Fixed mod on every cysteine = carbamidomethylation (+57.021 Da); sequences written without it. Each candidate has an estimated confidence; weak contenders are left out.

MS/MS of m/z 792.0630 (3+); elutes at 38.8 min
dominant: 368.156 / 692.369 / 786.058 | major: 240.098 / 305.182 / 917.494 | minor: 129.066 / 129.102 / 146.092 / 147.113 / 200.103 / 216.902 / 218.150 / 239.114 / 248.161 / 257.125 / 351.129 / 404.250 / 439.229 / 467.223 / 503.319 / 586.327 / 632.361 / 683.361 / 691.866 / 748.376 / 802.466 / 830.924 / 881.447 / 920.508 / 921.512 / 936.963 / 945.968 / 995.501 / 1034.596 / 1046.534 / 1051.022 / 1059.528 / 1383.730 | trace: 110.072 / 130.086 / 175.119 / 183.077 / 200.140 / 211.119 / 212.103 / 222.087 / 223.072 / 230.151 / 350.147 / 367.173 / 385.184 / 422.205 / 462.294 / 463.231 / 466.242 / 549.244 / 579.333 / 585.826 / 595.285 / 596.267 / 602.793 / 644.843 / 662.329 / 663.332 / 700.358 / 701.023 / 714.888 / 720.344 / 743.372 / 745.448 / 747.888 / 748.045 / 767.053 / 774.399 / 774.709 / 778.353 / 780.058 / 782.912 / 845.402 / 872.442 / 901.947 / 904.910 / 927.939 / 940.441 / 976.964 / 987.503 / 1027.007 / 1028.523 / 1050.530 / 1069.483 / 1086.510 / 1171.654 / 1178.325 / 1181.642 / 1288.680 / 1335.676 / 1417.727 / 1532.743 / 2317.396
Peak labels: 147.113 y1, 218.150 y2, 305.182 y3, 404.250 y4, 503.319 y5, 632.361 y6, 745.448 y7, 802.466 y8, 917.494 y9, 1046.534 y10, 1288.680 y11, 644.843 y11^2, 1417.727 y12, 1532.743 y13, 830.924 y14^2, 881.447 y15^2, 945.968 y16^2, 995.501 y17^2, 1059.528 y18^2, 257.125 b2, 385.184 b3, 1086.510 b9, 129.102 y1-H2O, 130.086 y1-NH3, 200.140 y2-H2O, 1028.523 y10-H2O, 700.358 y12-H2O^2, 872.442 y15-H2O^2, 936.963 y16-H2O^2, 1050.530 y18-H2O^2, 1051.022 y18-NH3^2, 239.114 b2-H2O, 240.098 b2-NH3, 367.173 b3-H2O, 368.156 b3-NH3, 466.242 b4-H2O, 467.223 b4-NH3, 595.285 b5-H2O, 596.267 b5-NH3, 940.441 b8-NH3, 1069.483 b9-NH3, 720.344 b11-H2O^2, 778.353 b12-NH3^2, 976.964 b16-H2O^2, 786.058 precursor-H2O^3, 230.151 int. TK
Best candidate: QQQVETKDEK(gg)EDGIEVVSAK
Estimated probability: 0.99
Modifications: a diglycine remnant of ubiquitin on K10 | Calculated mass: 2373.1660 Da | Explained intensity: 62% | Cleavages seen: 18 of 19 | From protein: Permease of the major facilitator superfamily (A0A0F7SZ40) | Protein positions: 530-549 | Measured neutral mass: 2373.167 Da
Likely interfering peptide: AQPDHLGSAGSVTITK, 2+, precursor 791.42. Ions: 200.103 b2, 248.161 y2, 462.294 y4, 549.244 b5, 662.329 b6, 920.508 y10

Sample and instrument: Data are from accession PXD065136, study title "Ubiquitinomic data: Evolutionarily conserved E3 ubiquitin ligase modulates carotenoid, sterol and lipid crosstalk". The sample was taken from Phaffia rhodozyma. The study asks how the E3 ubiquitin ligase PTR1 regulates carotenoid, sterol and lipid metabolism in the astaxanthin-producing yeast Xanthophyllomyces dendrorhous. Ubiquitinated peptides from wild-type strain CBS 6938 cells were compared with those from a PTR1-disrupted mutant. The sample: strain: CBS 6938; genotype: wild type; material: cells; time: 12 h culture; extract: K-ε-GG ubiquitin remnant peptide enrichment. Cleavage enzyme: trypsin. Setup: Q Exactive HF-X, HCD.